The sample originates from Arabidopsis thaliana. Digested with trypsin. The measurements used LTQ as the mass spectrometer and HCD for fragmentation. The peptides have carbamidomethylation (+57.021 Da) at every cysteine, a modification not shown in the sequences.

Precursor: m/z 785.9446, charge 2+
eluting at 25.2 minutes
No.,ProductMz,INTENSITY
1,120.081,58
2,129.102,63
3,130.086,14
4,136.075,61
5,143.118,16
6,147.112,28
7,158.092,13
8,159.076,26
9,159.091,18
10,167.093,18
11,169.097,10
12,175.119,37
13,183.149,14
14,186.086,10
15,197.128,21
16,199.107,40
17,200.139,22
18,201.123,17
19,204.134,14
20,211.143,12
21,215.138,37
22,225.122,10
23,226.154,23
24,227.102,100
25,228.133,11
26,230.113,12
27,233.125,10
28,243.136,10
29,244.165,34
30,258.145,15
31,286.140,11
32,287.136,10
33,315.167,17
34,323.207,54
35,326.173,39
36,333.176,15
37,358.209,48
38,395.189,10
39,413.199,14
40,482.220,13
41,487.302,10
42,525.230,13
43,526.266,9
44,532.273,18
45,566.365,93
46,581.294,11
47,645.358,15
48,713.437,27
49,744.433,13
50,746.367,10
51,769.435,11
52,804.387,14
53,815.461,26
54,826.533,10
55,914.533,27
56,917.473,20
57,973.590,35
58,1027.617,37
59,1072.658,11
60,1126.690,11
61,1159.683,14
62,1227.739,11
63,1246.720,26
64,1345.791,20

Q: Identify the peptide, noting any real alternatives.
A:
1. GTGQTVIVAVLAQGEK | 0.99

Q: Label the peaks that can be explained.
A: 129.102 [y1-H2O+], 130.086 [y1-NH3+], 147.112 [y1+], 159.076 [b2+], 258.145 [y2-H2O+], 315.167 [y3-H2O+], 333.176 [y3+], 526.266 [b6-H2O+], 532.273 [y5+], 645.358 [y6+], 744.433 [y7+], 815.461 [y8+], 914.533 [y9+], 1027.617 [y10+], 1126.690 [y11+], 1227.739 [y12+]

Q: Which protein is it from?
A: Large ribosomal subunit protein uL1c (RPL1, Q9LY66), residues 176 to 191; the same sequence is also encoded elsewhere (other genes: 3).

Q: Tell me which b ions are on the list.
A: b2.

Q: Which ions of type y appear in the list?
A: y1, y3, y5, y6, y7, y8, y9, y10, y11 and y12.